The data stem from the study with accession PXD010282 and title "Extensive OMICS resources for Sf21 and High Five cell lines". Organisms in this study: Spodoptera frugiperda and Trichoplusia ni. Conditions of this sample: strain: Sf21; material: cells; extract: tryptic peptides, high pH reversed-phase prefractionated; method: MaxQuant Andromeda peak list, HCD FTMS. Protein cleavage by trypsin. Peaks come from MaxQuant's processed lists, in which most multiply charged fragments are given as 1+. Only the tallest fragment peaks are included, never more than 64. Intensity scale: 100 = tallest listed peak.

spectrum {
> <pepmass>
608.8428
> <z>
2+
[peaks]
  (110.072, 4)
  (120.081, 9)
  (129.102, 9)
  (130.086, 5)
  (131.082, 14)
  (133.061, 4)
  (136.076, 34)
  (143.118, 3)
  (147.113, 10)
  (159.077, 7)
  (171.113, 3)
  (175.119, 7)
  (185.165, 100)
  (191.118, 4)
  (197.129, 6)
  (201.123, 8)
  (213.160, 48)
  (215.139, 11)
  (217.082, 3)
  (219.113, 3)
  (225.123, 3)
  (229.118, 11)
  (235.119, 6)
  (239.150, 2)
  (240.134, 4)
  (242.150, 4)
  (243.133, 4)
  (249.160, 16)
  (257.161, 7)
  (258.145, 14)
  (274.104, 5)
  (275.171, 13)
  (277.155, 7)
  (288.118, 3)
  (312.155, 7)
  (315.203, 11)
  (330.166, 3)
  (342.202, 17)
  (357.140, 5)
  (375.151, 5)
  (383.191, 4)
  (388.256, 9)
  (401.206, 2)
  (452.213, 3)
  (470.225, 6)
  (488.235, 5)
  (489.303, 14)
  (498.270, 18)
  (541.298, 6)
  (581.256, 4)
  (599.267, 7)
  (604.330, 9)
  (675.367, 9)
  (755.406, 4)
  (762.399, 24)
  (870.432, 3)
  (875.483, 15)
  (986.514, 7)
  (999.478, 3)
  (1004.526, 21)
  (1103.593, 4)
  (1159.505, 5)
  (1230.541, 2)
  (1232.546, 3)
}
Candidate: IVELSADTLQK [99%]
Modifications: none | Calculated monoisotopic mass: 1215.6711 Da | Mass error: -0.0 ppm | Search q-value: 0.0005 | Neutral mass: 1215.671 Da | Order not shown by the fragments: none
What each peak is:
- 147.113: y(1)
- 275.171: y(2)
- 388.256: y(3)
- 489.303: y(4)
- 604.330: y(5)
- 675.367: y(6)
- 762.399: y(7)
- 875.483: y(8)
- 1004.526: y(9)
- 1103.593: y(10)
- 213.160: b(2)
- 342.202: b(3)
- 129.102: y(1)-H2O
- 130.086: y(1)-NH3
- 257.161: y(2)-H2O
- 258.145: y(2)-NH3
- 986.514: y(9)-H2O
- 185.165: a(2)
- 131.082: internal-SA-CO
- 159.077: internal-SA
- 197.129: internal-TL-H2O
- 201.123: internal-LS
- 215.139: internal-TL
- 217.082: internal-DT
- 225.123: internal-EL-H2O
- 229.118: internal-VE
- 242.150: internal-LQ
- 243.133: internal-EL
- 274.104: internal-SAD
- 288.118: internal-ADT
- 312.155: internal-ELS-H2O
- 330.166: internal-ELS
- 375.151: internal-SADT
- 401.206: internal-ELSA